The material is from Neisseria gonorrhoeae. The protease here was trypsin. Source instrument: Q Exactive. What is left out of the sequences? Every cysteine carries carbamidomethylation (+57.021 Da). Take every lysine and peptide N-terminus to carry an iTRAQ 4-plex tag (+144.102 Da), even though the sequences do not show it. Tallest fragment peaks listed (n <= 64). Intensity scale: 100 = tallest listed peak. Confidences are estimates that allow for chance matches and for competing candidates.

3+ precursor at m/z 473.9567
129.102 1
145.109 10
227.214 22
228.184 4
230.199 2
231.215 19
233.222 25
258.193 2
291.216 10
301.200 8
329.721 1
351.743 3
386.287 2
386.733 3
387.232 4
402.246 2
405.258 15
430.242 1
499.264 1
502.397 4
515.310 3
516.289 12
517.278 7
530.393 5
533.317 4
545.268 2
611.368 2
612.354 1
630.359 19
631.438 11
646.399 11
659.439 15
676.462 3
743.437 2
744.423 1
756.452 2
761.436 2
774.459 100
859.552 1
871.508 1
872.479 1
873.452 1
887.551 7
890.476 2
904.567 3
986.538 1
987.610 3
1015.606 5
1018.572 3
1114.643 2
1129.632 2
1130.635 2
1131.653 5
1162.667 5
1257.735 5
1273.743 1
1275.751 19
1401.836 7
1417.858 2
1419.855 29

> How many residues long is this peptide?
Number of residues: 8.

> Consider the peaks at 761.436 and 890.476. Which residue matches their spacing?
Gap: 129.040 | Match: glutamate (E) | Residue mass: 129.043

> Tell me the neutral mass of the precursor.
1418.848 Da, from (m/z − 1.00728) × 3.

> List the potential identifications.
LKEDLQNK
Estimated probability: 99%
Alternative assignments: none close

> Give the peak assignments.
145.109 [tag ion], 230.199 [a1], 258.193 [b1], 291.216 [y1], 402.246 [int. KE], 405.258 [y2], 499.264 [int. KED-H2O], 502.397 [a2], 515.310 [y3-H2O], 516.289 [y3-NH3], 517.278 [int. KED], 530.393 [b2], 533.317 [y3], 630.359 [int. KEDL], 631.438 [a3], 646.399 [y4], 659.439 [b3], 756.452 [b4-H2O], 761.436 [y5], 774.459 [b4], 859.552 [a5], 873.452 [y6-NH3], 887.551 [b5], 890.476 [y6], 987.610 [a6], 1015.606 [b6], 1129.632 [b7], 1130.635 [b7 M+1], 1162.667 [y7], 1419.855 [precursor]

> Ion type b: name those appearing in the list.
b1, b2, b3, b4, b5, b6 and b7.

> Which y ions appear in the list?
y1, y2, y3, y4, y5, y6 and y7.

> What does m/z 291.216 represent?
m/z 291.216 corresponds to y1, i.e. the last residue (K), charge 1+.

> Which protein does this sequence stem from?
Uncharacterized protein (ESCNG_70039, A0A378W2K2), residues 79 to 86 (not unique: other genes encoding it, 1).